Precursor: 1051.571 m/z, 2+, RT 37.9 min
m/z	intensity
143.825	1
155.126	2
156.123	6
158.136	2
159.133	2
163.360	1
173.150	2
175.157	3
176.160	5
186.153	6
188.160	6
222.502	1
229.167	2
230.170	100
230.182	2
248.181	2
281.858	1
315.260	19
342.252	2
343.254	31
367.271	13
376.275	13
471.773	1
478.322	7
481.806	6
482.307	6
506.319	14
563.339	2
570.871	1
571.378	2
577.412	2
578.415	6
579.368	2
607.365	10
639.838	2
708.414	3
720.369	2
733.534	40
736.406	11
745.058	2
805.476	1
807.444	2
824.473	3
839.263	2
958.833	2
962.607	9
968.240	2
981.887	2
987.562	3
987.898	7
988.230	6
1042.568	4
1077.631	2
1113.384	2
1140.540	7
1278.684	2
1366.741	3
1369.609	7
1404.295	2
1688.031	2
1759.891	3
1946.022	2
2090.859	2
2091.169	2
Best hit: [+229.1629]-LYTEAW[+31.9898]DNDK[+229.1629]K[+229.1629], 90%
Modifications: a TMT 6/10/11-plex tag on the N-terminus, dioxidation on W6, a TMT 6/10/11-plex tag on K10 and a TMT 6/10/11-plex tag on K11
Chemical formula: C86[13C]12H151N18[15N]3O29
Monoisotopic mass: 2101.1300 Da
Bond coverage: 9 of 10
Source protein: Nebulin (Neb, A0A571BF58)
Location: 3689-3699
Neutral mass: 2101.127 Da
Residues whose order the peaks leave open: N8-D9
Annotated peaks:
y1: 376.275
y2: 733.534
y4: 962.607
y5: 1077.631
y7: 1366.741
y10: 1759.891
b1: 343.254
b2: 506.319
b3: 607.365
b4: 736.406
b5: 807.444
b7: 1140.540
b9: 1369.609
y6-NH3: 1278.684
y6-NH3^2+: 639.838
a1: 315.260
a2: 478.322
a3: 579.368
a4: 708.414
precursor-H2O^2+: 1042.568
intact tag: 230.170

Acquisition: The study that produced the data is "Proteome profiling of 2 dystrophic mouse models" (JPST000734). Sample: Mus musculus. Conditions of this sample: strain: C57BL/6 background; material: tibialis anterior muscle; health: mixed: healthy and Duchenne muscular dystrophy models; multiplexed genotypes: wild type, mdx, mdx52 (3 mice each); fraction: IEF fraction 55. Proteins were proteolysed with trypsin. Note that the data were acquired on Q Exactive with HCD fragmentation.